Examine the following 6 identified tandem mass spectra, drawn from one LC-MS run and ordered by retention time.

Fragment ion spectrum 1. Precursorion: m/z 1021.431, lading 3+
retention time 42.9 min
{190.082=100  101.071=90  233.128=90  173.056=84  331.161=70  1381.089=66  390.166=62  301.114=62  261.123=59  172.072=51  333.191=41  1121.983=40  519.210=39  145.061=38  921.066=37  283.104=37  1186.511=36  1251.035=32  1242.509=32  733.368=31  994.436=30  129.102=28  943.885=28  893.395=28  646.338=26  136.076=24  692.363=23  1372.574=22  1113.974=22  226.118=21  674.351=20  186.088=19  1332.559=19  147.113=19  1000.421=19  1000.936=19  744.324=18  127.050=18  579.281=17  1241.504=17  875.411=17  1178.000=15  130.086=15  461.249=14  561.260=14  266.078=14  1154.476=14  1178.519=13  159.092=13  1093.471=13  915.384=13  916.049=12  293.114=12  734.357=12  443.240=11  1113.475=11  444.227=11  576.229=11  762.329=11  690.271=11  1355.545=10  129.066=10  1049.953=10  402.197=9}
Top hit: DGQPYEEGSVIKENC[Carbamidomethyl]NSC[Carbamidomethyl]TC[Carbamidomethyl]SGQQWK selected as M+1
P(correct): 99%
Other candidates: -
Precursor neutral mass: 3061.271 Da (M+1 peak)
Assignments:
{190.082=100[?]  101.071=90[Q immonium]  233.128=90[PY-CO internal]  173.056=84[b2]  331.161=70[?]  1381.089=66[y23++]  390.166=62[PYE internal]  301.114=62[b3]  261.123=59[PY internal]  172.072=51[?]  333.191=41[y2]  1121.983=40[y19++]  519.210=39[PYEE internal]  145.061=38[a2]  921.066=37[?]  283.104=37[b3-H2O]  1186.511=36[y20++]  1251.035=32[y21++]  1242.509=32[y21-NH3++]  733.368=31[y6]  994.436=30[y8]  129.102=28[y1-H2O]  943.885=28[y15++]  893.395=28[y7]  646.338=26[y5]  136.076=24[Y immonium]  692.363=23[?]  1372.574=22[y23-NH3++]  1113.974=22[y19-NH3++ isotope]  226.118=21[QP internal]  674.351=20[?]  186.088=19[GQ internal]  1332.559=19[y22++]  147.113=19[y1]  1000.421=19[y16++]  1000.936=19[?]  744.324=18[?]  127.050=18[?]  579.281=17[?]  1241.504=17[y10]  875.411=17[?]  1178.000=15[y20-NH3++]  130.086=15[y1-NH3]  461.249=14[y3]  561.260=14[?]  266.078=14[?]  1154.476=14[y9]  1178.519=13[?]  159.092=13[W immonium]  1093.471=13[y18++]  915.384=13[?]  916.049=12[?]  293.114=12[YE internal]  734.357=12[?]  443.240=11[y3-H2O]  1113.475=11[y19-NH3++]  444.227=11[y3-NH3]  576.229=11[PYEEG internal]  762.329=11[?]  690.271=11[b6]  1355.545=10[y11]  129.066=10[?]  1049.953=10[y17++]  402.197=9[?]}

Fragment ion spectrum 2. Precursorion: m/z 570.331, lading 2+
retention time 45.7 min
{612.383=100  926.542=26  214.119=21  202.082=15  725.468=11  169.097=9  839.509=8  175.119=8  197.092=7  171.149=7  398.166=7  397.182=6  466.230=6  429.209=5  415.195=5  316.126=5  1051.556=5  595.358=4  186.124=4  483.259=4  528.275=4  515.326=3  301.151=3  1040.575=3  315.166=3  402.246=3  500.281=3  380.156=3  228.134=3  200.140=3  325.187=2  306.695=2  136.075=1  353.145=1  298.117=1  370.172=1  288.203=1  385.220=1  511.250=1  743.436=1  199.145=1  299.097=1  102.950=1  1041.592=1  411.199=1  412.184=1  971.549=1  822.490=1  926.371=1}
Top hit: VNSNIPINLR
P(correct): 99%
Other candidates: -
Precursor neutral mass: 1138.647 Da | Specificity: one end was not made by the enzyme
Assignments:
{612.383=100[y5]  926.542=26[y8]  214.119=21[b2]  202.082=15[NS internal]  725.468=11[y6]  169.097=9[?]  839.509=8[y7]  175.119=8[y1]  197.092=7[b2-NH3]  171.149=7[?]  398.166=7[b4-NH3]  397.182=6[b4-H2O]  466.230=6[?]  429.209=5[NSNI internal]  415.195=5[b4]  316.126=5[NSN internal]  1051.556=5[?]  595.358=4[y5-NH3]  186.124=4[a2]  483.259=4[?]  528.275=4[b5]  515.326=3[y4]  301.151=3[b3]  1040.575=3[y9]  315.166=3[SNI internal]  402.246=3[y3]  500.281=3[a5]  380.156=3[?]  228.134=3[NI internal]  200.140=3[NI-CO internal]  325.187=2[NIP internal]  306.695=2[y5++]  136.075=1[?]  353.145=1[?]  298.117=1[?]  370.172=1[?]  288.203=1[y2]  385.220=1[y3-NH3]  511.250=1[b5-NH3]  743.436=1[?]  199.145=1[?]  299.097=1[?]  102.950=1[?]  1041.592=1[?]  411.199=1[?]  412.184=1[?]  971.549=1[?]  822.490=1[y7-NH3]  926.371=1[?]}

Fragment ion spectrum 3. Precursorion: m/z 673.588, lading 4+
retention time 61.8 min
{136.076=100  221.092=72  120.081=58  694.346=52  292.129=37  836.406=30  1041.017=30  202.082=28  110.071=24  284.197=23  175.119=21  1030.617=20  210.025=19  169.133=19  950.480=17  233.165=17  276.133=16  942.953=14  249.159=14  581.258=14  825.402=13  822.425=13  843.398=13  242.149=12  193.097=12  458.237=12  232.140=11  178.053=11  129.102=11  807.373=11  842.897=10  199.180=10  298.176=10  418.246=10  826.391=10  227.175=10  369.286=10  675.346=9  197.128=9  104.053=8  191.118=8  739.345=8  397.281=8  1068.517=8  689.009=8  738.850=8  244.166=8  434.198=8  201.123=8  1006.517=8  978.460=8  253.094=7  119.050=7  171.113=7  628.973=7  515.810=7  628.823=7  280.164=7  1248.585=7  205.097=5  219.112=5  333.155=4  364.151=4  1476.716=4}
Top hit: YGAFGLPVTVAHLDGQTHMLFGSDR selected as M+2
P(correct): 99%
Other candidates: -
Precursor neutral mass: 2690.323 Da (M+2 peak)
Assignments:
{136.076=100[Y immonium]  221.092=72[b2]  120.081=58[F immonium]  694.346=52[y6]  292.129=37[b3]  836.406=30[?]  1041.017=30[y19++]  202.082=28[?]  110.071=24[H immonium]  284.197=23[?]  175.119=21[y1]  1030.617=20[?]  210.025=19[?]  169.133=19[PV-CO internal]  950.480=17[?]  233.165=17[?]  276.133=16[GAF internal]  942.953=14[y17++]  249.159=14[?]  581.258=14[?]  825.402=13[y7]  822.425=13[?]  843.398=13[y15++ isotope]  242.149=12[?]  193.097=12[a2]  458.237=12[?]  232.140=11[?]  178.053=11[?]  129.102=11[?]  807.373=11[y14++]  842.897=10[y15++]  199.180=10[?]  298.176=10[PVT internal]  418.246=10[?]  826.391=10[?]  227.175=10[?]  369.286=10[?]  675.346=9[?]  197.128=9[PV internal]  104.053=8[M immonium]  191.118=8[AF-CO internal]  739.345=8[y13++ isotope]  397.281=8[?]  1068.517=8[?]  689.009=8[?]  738.850=8[y13++]  244.166=8[?]  434.198=8[y4]  201.123=8[VT internal]  1006.517=8[?]  978.460=8[?]  253.094=7[?]  119.050=7[?]  171.113=7[GL internal]  628.973=7[y17+++]  515.810=7[?]  628.823=7[?]  280.164=7[PVT-H2O internal]  1248.585=7[y11]  205.097=5[FG internal]  219.112=5[AF internal]  333.155=4[GAFG internal]  364.151=4[?]  1476.716=4[?]}

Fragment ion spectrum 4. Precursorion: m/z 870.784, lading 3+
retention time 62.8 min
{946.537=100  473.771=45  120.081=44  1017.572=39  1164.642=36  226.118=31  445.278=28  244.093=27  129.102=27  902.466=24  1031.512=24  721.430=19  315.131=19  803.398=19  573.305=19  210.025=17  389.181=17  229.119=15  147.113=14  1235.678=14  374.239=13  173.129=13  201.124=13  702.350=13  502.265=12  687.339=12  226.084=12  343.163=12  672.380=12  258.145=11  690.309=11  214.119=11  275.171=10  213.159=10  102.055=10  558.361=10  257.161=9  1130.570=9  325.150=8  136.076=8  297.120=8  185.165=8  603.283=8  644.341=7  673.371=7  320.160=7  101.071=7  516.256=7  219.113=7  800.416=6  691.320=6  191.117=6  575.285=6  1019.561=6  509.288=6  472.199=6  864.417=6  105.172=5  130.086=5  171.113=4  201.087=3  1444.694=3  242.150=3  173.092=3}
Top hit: SLKDMDLVEVNEAFAPQYLAVQK selected as M+2
P(correct): 99%
Other candidates: -
Precursor neutral mass: 2609.330 Da (M+2 peak)
Assignments:
{946.537=100[y8]  473.771=45[y8++]  120.081=44[F immonium]  1017.572=39[y9]  1164.642=36[y10]  226.118=31[PQ internal]  445.278=28[y4]  244.093=27[NE internal]  129.102=27[y1-H2O]  902.466=24[b8]  1031.512=24[b9]  721.430=19[y6]  315.131=19[NEA internal]  803.398=19[b7]  573.305=19[PQYLA internal]  210.025=17[?]  389.181=17[PQY internal]  229.119=15[DL internal]  147.113=14[y1]  1235.678=14[y11]  374.239=13[y3]  173.129=13[a2]  201.124=13[b2]  702.350=13[?]  502.265=12[PQYL internal]  687.339=12[b12++]  226.084=12[NE-H2O internal]  343.163=12[EVN internal]  672.380=12[?]  258.145=11[y2-NH3]  690.309=11[b6]  214.119=11[VN internal]  275.171=10[y2]  213.159=10[LV internal]  102.055=10[E immonium]  558.361=10[y5]  257.161=9[y2-H2O]  1130.570=9[b10]  325.150=8[EVN-H2O internal]  136.076=8[Y immonium]  297.120=8[NEA-H2O internal]  185.165=8[LV-CO internal]  603.283=8[?]  644.341=7[?]  673.371=7[?]  320.160=7[?]  101.071=7[Q immonium]  516.256=7[b9++]  219.113=7[AF internal]  800.416=6[?]  691.320=6[?]  191.117=6[AF-CO internal]  575.285=6[b5]  1019.561=6[?]  509.288=6[y9++]  472.199=6[?]  864.417=6[?]  105.172=5[?]  130.086=5[y1-NH3]  171.113=4[AV internal]  201.087=3[EA internal]  1444.694=3[b13]  242.150=3[?]  173.092=3[EA-CO internal]}

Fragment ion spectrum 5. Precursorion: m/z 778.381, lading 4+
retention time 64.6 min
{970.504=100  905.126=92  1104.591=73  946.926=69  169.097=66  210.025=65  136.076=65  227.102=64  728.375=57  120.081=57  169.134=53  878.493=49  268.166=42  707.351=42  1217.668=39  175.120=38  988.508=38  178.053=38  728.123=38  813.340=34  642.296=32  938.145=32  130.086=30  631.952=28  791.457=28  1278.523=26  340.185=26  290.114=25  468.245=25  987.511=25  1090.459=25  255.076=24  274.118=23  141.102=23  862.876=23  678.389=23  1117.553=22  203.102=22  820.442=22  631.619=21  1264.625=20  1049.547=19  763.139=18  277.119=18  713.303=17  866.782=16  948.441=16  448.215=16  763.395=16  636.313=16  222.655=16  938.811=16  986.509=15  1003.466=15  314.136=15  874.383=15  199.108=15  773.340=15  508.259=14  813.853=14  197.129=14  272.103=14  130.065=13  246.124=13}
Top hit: FRLNFLSPELPAVAEFSTSETMGHSADR selected as M+1
P(correct): 99%
Other candidates: -
Precursor neutral mass: 3109.495 Da (M+1 peak)
Assignments:
{970.504=100[?]  905.126=92[?]  1104.591=73[b9]  946.926=69[y18++]  169.097=66[?]  210.025=65[?]  136.076=65[?]  227.102=64[?]  728.375=57[?]  120.081=57[F immonium]  169.134=53[?]  878.493=49[b7]  268.166=42[PAV internal]  707.351=42[?]  1217.668=39[b10]  175.120=38[y1]  988.508=38[?]  178.053=38[?]  728.123=38[?]  813.340=34[y15++]  642.296=32[y6]  938.145=32[?]  130.086=30[?]  631.952=28[y18+++ isotope]  791.457=28[b6]  1278.523=26[y12]  340.185=26[PEL internal]  290.114=25[?]  468.245=25[PAVAE internal]  987.511=25[?]  1090.459=25[y10]  255.076=24[?]  274.118=23[?]  141.102=23[?]  862.876=23[y16++]  678.389=23[?]  1117.553=22[?]  203.102=22[?]  820.442=22[?]  631.619=21[y18+++]  1264.625=20[?]  1049.547=19[?]  763.139=18[?]  277.119=18[?]  713.303=17[y13++]  866.782=16[?]  948.441=16[?]  448.215=16[y4]  763.395=16[?]  636.313=16[?]  222.655=16[?]  938.811=16[?]  986.509=15[?]  1003.466=15[y19++]  314.136=15[SPE internal]  874.383=15[y8]  199.108=15[?]  773.340=15[y7]  508.259=14[?]  813.853=14[?]  197.129=14[?]  272.103=14[?]  130.065=13[?]  246.124=13[?]}

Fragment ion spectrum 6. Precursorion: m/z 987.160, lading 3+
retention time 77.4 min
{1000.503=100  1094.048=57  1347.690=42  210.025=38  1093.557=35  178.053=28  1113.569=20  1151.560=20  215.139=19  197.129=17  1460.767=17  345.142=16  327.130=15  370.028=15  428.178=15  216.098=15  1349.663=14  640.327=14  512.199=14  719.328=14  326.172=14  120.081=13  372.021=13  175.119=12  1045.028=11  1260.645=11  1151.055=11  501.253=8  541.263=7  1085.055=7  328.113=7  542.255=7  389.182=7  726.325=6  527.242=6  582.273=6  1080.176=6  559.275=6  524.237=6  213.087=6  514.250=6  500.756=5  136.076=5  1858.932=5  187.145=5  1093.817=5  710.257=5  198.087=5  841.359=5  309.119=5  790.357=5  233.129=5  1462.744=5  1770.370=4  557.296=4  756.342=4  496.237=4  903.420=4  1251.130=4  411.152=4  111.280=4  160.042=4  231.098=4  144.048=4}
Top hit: ITENTVDPSPDDTLISFLPLAHMFER selected as M+1
P(correct): 99%
Other candidates: -
Precursor neutral mass: 2958.458 Da (M+1 peak)
Assignments:
{1000.503=100[y8]  1094.048=57[?]  1347.690=42[y11]  210.025=38[?]  1093.557=35[y19++]  178.053=28[?]  1113.569=20[y9]  1151.560=20[y20++ isotope]  215.139=19[b2]  197.129=17[b2-H2O]  1460.767=17[y12]  345.142=16[TEN internal]  327.130=15[TEN-H2O internal]  370.028=15[?]  428.178=15[?]  216.098=15[NT internal]  1349.663=14[?]  640.327=14[b6-H2O]  512.199=14[PSPDD internal]  719.328=14[y5]  326.172=14[b3-H2O]  120.081=13[F immonium]  372.021=13[?]  175.119=12[y1]  1045.028=11[y18++]  1260.645=11[y10]  1151.055=11[y20++]  501.253=8[y8++ isotope]  541.263=7[b5-H2O]  1085.055=7[y19-NH3++]  328.113=7[PDD internal]  542.255=7[b5-NH3]  389.182=7[?]  726.325=6[?]  527.242=6[?]  582.273=6[y4]  1080.176=6[?]  559.275=6[b5]  524.237=6[?]  213.087=6[DP internal]  514.250=6[?]  500.756=5[y8++]  136.076=5[?]  1858.932=5[?]  187.145=5[a2]  1093.817=5[?]  710.257=5[?]  198.087=5[NT-H2O internal]  841.359=5[?]  309.119=5[?]  790.357=5[y6]  233.129=5[?]  1462.744=5[?]  1770.370=4[?]  557.296=4[y9++]  756.342=4[b7-NH3]  496.237=4[?]  903.420=4[?]  1251.130=4[y22++]  411.152=4[?]  111.280=4[?]  160.042=4[?]  231.098=4[TE internal]  144.048=4[?]}

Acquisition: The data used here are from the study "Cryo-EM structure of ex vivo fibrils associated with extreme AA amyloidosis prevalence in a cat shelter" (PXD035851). The biological material was derived from Felis catus. Experimental condition: strain: domestic short hair; material: kidney; health: AA amyloidosis with renal failure; setting: animal shelter. Protease for the digest: trypsin. The instrument was Q Exactive, and the fragmentation method was HCD.